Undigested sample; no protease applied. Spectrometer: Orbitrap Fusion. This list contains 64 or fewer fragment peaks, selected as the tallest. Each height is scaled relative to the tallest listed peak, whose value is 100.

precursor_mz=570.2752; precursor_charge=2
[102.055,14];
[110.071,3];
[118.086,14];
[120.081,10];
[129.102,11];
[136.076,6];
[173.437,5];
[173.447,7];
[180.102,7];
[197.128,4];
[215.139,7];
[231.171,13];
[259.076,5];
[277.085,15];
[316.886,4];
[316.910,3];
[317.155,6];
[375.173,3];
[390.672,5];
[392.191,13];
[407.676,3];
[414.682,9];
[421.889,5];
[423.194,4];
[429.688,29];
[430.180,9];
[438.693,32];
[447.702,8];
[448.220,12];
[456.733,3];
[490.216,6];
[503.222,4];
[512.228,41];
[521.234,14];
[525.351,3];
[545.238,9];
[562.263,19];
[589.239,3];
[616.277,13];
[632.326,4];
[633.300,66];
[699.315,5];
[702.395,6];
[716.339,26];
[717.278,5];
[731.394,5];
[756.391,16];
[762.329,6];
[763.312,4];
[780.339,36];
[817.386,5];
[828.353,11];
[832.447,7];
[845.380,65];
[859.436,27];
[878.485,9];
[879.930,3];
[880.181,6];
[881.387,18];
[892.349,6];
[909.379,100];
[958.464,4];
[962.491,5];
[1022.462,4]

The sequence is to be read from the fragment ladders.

At charge 2+, a precursor m/z of 570.2752 gives a neutral mass of 1138.536 Da.

b ions read from the N-terminal end; the starting point is a proton (1.007):
b? 448.220: +447.213 = residues left unassigned
b? 562.263: +114.043 = N
b? 633.300: +71.037 = A
b? 780.339: +147.039 = M(+15.99)
b? 909.379: +129.040 = E
b? 1022.462: +113.083 = L/I
The last b ion falls 99.07 short of MH+ minus water, which corresponds to V

Combined: [gap 447.213]NAM(+15.99)ELV. These steps give only the mass of each gap. Any L could be I.

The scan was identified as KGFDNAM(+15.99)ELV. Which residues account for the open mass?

Gap 447.213 -> KGFD (447.212)
Total: 1138.533 Da calculated, 1138.536 Da from the precursor.

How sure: secure
Assignments: 102.055 -> imm. E, 118.086 -> y1, 120.081 -> imm. F, 231.171 -> y2, 317.155 -> b6++, 390.672 -> b7++, 448.220 -> b4, 503.222 -> b9-NH3++, 545.238 -> b5-NH3, 562.263 -> b5, 616.277 -> b6-NH3, 633.300 -> b6, 716.339 -> b7-CH4SO, 762.329 -> b7-H2O, 763.312 -> b7-NH3, 780.339 -> b7, 845.380 -> b8-CH4SO, 881.387 -> a8, 892.349 -> b8-NH3, 909.379 -> b8, 958.464 -> b9-CH4SO, 1022.462 -> b9